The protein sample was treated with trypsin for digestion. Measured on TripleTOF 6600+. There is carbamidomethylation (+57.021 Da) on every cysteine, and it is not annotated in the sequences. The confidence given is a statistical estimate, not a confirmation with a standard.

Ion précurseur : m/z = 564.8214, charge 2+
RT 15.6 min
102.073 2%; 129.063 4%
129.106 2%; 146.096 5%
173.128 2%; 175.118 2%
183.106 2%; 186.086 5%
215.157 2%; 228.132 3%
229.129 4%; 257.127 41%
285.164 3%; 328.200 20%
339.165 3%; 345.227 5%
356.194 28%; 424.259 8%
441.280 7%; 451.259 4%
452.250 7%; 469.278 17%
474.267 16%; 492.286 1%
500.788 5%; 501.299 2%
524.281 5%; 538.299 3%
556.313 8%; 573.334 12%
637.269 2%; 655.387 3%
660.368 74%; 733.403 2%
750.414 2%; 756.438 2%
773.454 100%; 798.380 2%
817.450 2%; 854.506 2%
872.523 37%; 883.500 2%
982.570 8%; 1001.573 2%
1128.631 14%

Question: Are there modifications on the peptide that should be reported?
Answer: None.

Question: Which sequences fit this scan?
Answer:
1) AGQVLSVEVAR (confident, 99%)

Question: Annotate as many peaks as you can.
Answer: 773.454: y7; 660.368: y6; 257.127: b3; 872.523: y8; 356.194: b4; 328.200: y3-17; 469.278: b5; 474.267: y4; 573.334: y5; 556.313: b6; 982.570: y9-18; 441.280: a5; 452.250: b5-17; 345.227: y3; 186.086: GQ internal; 500.788: y9^2+; 451.259: b5-18; 229.129: a3; 339.165: b4-17; 538.299: b6-18; 655.387: b7; 854.506: y8-18; 883.500: b9; 175.118: y1; 756.438: y7-17; 492.286: y9-17^2+